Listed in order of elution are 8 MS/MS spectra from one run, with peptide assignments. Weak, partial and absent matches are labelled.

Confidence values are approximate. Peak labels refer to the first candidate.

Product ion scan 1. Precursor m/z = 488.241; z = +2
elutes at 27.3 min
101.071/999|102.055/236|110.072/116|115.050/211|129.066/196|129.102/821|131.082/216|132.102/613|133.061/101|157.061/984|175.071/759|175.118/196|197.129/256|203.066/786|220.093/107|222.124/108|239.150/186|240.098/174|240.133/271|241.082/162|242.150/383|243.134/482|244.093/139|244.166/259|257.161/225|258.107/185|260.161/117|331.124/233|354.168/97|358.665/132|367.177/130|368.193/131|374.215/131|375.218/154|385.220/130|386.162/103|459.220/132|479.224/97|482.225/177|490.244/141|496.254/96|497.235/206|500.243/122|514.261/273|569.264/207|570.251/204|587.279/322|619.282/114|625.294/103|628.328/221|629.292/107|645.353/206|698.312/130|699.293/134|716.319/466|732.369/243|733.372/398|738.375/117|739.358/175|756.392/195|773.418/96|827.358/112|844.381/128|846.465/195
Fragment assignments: 132.102 y1 +L, 260.161 y2 +Q, 645.353 y5 +KQE, 773.418 y6 +Q, 203.066 b2 +SD, 331.124 b3 +Q, 459.220 b4 +K, 587.279 b5 +Q, 716.319 b6 +E, 358.665 b6²⁺, 844.381 b7 +Q, 242.150 y2-H2O, 243.134 y2-NH3, 628.328 y5-NH3, 756.392 y6-NH3, 569.264 b5-H2O, 570.251 b5-NH3, 698.312 b6-H2O, 699.293 b6-NH3, 827.358 b7-NH3, 175.071 a2, 385.220 internal-QKQ, 500.243 internal-DQKQ, 514.261 internal-QKQE, 101.071 imm Q, 102.055 imm E
First choice: SDQKQEQL, very strong
Molecular formula: C39H66N12O17 | Cleavages seen: 6 of 7 | Measured neutral mass: 974.467 Da

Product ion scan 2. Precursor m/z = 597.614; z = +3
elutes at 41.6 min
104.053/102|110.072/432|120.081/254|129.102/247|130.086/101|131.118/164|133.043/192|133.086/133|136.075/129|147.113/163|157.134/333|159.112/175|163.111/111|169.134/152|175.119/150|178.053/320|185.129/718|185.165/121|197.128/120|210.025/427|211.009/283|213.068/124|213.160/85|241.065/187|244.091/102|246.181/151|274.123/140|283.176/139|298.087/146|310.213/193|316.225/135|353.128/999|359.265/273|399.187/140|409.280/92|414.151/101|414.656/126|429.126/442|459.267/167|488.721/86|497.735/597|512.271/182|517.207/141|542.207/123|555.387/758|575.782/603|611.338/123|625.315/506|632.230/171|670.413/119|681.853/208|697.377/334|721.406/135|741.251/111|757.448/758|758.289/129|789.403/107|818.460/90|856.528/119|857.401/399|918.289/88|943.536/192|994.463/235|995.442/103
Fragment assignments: 175.119 y1 +R, 459.267 y4 +GIN, 697.377 y6 +TH, 857.401 y7 +C[+57.0215], 994.463 y8 +H, 497.735 y8²⁺, 575.782 y10²⁺ +GV, 625.315 y11²⁺ +V, 681.853 y12²⁺ +L, 241.065 b2 +C[+39.9949]P, 298.087 b3 +G, 429.126 b4 +M, 542.207 b5 +L, 488.721 y8-H2O²⁺, 213.068 a2, 104.053 imm M, 110.072 imm H, 133.043 imm C(cam)
First choice: C[+39.9949]PGMLVGVHC[+57.0215]THGINR, moderate
Measured neutral mass: 1789.820 Da

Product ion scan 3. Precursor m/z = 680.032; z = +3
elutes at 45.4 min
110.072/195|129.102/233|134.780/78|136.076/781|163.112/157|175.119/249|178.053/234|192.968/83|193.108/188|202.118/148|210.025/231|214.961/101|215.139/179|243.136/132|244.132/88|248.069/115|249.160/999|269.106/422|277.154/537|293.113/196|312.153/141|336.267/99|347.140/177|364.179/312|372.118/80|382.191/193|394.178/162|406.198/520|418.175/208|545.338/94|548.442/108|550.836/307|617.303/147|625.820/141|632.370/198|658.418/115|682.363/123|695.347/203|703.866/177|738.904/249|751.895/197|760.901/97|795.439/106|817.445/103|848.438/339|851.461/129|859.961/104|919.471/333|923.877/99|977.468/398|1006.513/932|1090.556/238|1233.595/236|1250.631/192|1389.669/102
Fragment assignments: 175.119 y1 +R, 545.338 y4 +EIK, 848.438 y7 +SES, 919.471 y8 +A, 1006.513 y9 +S, 277.154 b2 +LY, 406.198 b3 +E, 632.370 b5 +IL, 249.160 a2, 136.076 imm Y
First choice: LYEILGVSRSASESEIKR as its M+1 isotope, moderate
Measured neutral mass: 2037.074 Da (M+1 peak)

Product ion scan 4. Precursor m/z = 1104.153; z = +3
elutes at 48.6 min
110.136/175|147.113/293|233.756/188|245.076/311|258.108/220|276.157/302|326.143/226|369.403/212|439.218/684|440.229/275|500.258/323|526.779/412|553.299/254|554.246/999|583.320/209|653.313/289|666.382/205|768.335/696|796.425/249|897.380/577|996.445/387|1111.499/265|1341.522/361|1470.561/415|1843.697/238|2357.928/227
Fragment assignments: 147.113 y1 +K, 276.157 y2 +E, 439.218 y3 +Y, 554.246 y4 +D, 653.313 y5 +V, 768.335 y6 +D, 897.380 y7 +E, 996.445 y8 +V, 1111.499 y9 +D, 1341.522 y11 +DD, 1470.561 y12 +E, 2357.928 y20, 326.143 b3-NH3, 245.076 internal-ED, 258.108 internal-EQ, 553.299 internal-PEINV, 666.382 internal-PEINVI
First choice: RAN[+0.9840]RPEINVISSEDEQEDDDVEDVDYEK as its M+1 isotope, weak; or RANRPEIN[+0.9840]VISSEDEQEDDDVEDVDYEK as its M+1 isotope, very weak; or RANRPEINVISSEDEQ[+0.9840]EDDDVEDVDYEK as its M+1 isotope, very weak
Measured neutral mass: 3309.437 Da (M+1 peak)

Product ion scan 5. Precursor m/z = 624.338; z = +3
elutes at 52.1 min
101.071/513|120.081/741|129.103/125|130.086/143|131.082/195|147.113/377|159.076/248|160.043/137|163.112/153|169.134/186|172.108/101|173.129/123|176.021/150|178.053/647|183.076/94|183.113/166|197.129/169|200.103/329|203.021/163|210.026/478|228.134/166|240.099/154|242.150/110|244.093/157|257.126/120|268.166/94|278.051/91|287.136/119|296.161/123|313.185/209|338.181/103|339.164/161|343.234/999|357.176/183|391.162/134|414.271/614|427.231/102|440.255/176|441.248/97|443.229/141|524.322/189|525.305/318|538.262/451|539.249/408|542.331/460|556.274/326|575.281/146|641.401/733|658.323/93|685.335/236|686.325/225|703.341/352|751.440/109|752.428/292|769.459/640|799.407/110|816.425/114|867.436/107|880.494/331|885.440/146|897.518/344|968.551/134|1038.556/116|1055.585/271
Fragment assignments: 147.113 y1 +K, 343.234 y3 +PV, 414.271 y4 +A, 542.331 y5 +Q, 641.401 y6 +V, 769.459 y7 +Q, 897.518 y8 +Q, 968.551 y9 +A, 1055.585 y10 +S, 200.103 b2 +QA, 313.185 b3 +L, 441.248 b4 +Q, 556.274 b5 +D, 703.341 b6 +F, 816.425 b7 +L, 129.103 y1-H2O, 130.086 y1-NH3, 525.305 y5-NH3, 752.428 y7-NH3, 880.494 y8-NH3, 1038.556 y10-NH3, 183.076 b2-NH3, 296.161 b3-NH3, 538.262 b5-H2O, 539.249 b5-NH3, 685.335 b6-H2O, 799.407 b7-NH3, 885.440 b8-H2O, 101.071 a1, 172.108 a2, 131.082 internal-SA-CO, 159.076 internal-SA, 169.134 internal-PV-CO, 197.129 internal-PV, 228.134 internal-QV, 242.150 internal-LQ, 244.093 internal-QD, 257.126 internal-QQ, 268.166 internal-APV, 287.136 internal-SAQ, 357.176 internal-LQD, 391.162 internal-QDF, 427.231 internal-AQQV, 120.081 imm F
First choice: QALQDFLSAQQVQAPVK, very strong
Molecular formula: C83H135N23O26 | Cleavages seen: 14 of 16 | Measured neutral mass: 1869.992 Da

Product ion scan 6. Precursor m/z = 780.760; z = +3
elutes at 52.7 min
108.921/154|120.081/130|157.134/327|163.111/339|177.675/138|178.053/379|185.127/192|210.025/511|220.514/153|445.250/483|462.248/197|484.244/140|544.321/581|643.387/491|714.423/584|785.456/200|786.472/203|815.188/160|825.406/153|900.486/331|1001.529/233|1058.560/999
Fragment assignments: 445.250 y4, 544.321 y5 +V, 643.387 y6 +V, 714.423 y7 +A, 785.456 y8 +A, 900.486 y9 +D, 1001.529 y10 +T, 1058.560 y11 +G, 185.127 b2 +AI, 825.406 b9-H2O, 157.134 a2
First choice: AIN[+0.9840]QGGLTSVALRGTDAAVVAAQR, moderate; or AINQ[+0.9840]GGLTSVALRGTDAAVVAAQR, very weak
Measured neutral mass: 2339.258 Da

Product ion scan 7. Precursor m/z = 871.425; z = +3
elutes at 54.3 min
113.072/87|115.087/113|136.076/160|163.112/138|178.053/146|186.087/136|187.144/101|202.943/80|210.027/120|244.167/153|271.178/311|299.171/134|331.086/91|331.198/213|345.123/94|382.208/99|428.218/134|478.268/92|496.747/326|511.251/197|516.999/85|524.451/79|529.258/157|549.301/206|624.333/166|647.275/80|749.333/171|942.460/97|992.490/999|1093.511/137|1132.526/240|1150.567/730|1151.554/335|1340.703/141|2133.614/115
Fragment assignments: 244.167 y2 +PK, 331.198 y3 +S, 478.268 y4 +F, 549.301 y5 +A, 992.490 y9, 496.747 y9²⁺, 1150.567 y11 +GT, 186.087 b3 +AGG, 299.171 b4 +I, 428.218 b5 +E, 529.258 b6 +T, 1132.526 y11-H2O, 511.251 b6-H2O, 624.333 b7-H2O, 271.178 a4, 345.123 internal-PSC[+57.0215], 136.076 imm Y
First choice: AGGIETIAN[+0.9840]DYSLRGTPSC[+57.0215]VAFSPK, moderate; or AGGIETIANDYSLRGTPSC[+57.0215]VAFSPK as its M+1 isotope, very weak
The 1 Da shift has two readings: isotope or deamidation.
Measured neutral mass: 2611.253 Da

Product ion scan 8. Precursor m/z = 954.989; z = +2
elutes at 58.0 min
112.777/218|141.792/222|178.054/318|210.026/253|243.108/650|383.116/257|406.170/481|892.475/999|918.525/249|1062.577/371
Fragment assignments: 892.475 y8, 1062.577 y10 +GI, 243.108 b2 +NQ, 406.170 b3 +Y
First choice: NQYAEQLGIPFLETSAK, strong
Molecular formula: C86H133N21O28 | Cleavages seen: 4 of 16 | Measured neutral mass: 1907.963 Da

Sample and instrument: Cleaved with trypsin. The mass spectrometer used was Q Exactive, with HCD as the fragmentation method.